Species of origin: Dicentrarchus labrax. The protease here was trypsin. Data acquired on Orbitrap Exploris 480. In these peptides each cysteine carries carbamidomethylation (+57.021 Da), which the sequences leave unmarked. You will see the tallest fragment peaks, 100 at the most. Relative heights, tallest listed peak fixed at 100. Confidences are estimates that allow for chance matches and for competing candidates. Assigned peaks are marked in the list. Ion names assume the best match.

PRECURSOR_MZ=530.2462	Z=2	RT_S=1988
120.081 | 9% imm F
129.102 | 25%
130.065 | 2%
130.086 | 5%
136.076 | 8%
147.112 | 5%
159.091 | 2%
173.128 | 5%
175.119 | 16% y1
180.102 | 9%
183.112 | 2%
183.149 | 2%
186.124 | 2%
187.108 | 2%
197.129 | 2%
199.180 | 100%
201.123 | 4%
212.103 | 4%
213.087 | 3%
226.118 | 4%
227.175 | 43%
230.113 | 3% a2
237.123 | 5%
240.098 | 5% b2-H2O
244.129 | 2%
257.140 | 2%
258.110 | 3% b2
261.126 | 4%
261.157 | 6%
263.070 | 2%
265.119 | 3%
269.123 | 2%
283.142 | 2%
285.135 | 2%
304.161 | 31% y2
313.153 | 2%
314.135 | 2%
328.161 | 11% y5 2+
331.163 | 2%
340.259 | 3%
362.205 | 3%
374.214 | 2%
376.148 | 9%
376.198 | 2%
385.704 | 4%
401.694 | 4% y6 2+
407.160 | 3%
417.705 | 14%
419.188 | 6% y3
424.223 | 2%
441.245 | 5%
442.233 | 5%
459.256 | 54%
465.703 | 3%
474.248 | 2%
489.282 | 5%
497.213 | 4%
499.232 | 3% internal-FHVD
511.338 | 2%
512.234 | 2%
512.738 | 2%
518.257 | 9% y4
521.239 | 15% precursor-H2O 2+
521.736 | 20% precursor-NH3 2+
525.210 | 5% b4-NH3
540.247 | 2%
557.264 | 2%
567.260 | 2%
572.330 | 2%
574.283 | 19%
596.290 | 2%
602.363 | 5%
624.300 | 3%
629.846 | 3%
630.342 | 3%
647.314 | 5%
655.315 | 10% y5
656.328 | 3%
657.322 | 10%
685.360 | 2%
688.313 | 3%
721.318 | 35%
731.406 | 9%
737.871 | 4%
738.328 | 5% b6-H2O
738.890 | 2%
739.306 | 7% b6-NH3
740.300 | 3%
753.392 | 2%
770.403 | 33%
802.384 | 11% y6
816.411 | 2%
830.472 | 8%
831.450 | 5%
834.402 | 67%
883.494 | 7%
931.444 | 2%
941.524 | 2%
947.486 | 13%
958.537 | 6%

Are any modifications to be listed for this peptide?
No modification to report.

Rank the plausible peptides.
QEFHVDER 99%

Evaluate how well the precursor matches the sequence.
Theoretical m/z = 530.2463, thus error = -0.3 ppm.

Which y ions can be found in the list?
y1, y2, y3, y4, y5 and y6.

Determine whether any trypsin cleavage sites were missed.
Missed sites: 0.

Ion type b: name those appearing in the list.
b2.